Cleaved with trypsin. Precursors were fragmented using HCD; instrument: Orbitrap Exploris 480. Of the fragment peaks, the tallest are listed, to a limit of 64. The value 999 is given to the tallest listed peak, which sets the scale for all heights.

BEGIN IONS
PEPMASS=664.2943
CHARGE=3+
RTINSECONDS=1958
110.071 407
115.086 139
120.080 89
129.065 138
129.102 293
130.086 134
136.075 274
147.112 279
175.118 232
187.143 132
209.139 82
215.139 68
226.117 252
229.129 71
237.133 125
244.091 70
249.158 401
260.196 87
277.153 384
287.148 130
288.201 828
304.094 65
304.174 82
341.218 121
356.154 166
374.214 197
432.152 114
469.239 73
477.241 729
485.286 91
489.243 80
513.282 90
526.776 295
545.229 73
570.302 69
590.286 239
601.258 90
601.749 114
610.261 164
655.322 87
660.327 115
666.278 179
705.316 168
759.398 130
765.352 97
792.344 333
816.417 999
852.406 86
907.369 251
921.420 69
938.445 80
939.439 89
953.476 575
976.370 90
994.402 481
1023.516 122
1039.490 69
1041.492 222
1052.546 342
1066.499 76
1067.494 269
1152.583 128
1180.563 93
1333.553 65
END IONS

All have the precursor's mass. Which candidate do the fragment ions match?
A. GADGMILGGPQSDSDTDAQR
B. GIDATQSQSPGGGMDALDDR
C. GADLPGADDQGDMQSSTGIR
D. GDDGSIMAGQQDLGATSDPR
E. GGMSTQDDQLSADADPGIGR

A: GADGMILGGPQSDSDTDAQR.

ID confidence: near certain
Assigned peaks: 175.118 y1, 374.214 y3, 489.243 y4, 590.286 y5, 705.316 y6, 792.344 y7, 907.369 y8, 994.402 y9, 610.261 y11(2+), 1333.553 y13, 129.065 b2, 244.091 b3, 432.152 b5, 601.258 y11-H2O(2+), 601.749 y11-NH3(2+), 1066.499 b12-H2O, 304.094 internal-DGM, 341.218 internal-ILGG